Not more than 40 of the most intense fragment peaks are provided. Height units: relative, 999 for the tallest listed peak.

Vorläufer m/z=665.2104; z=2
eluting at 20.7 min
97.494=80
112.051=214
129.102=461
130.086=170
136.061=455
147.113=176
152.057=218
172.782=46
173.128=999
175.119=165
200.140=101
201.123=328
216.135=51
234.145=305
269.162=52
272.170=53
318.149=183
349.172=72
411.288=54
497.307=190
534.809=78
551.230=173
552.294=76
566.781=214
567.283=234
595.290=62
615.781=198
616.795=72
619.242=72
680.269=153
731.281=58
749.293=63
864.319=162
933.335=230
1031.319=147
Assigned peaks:
147.113 y1
234.145 y2
349.172 y3
551.230 y5
680.269 y6
201.123 b2
129.102 y1-H2O
130.086 y1-NH3
216.135 y2-H2O
749.293 y7-H3PO4
864.319 y8-H3PO4
1031.319 y9-H3PO4
173.128 a2
Best match: SLS(ph)DS(ph)ESDDSK
How sure: high, 98%
Mods: phosphorylation on S3 and phosphorylation on S5
Theoretical neutral mass: 1328.4058 Da
Mass error: +0.3 ppm
Cleavages seen: 6 of 10
Measured neutral mass: 1328.406 Da
Order taken from the database: S1-L2, S3-S5, S7-D8

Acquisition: The study's record names Macaca mulatta and Rattus norvegicus. Experimental condition: material: dorsolateral prefrontal cortex; time: 25.3 years of age; age group: aged; extract: heat-stable fraction, TiO2 phosphopeptide enrichment. Protease used: trypsin. Run on Q Exactive.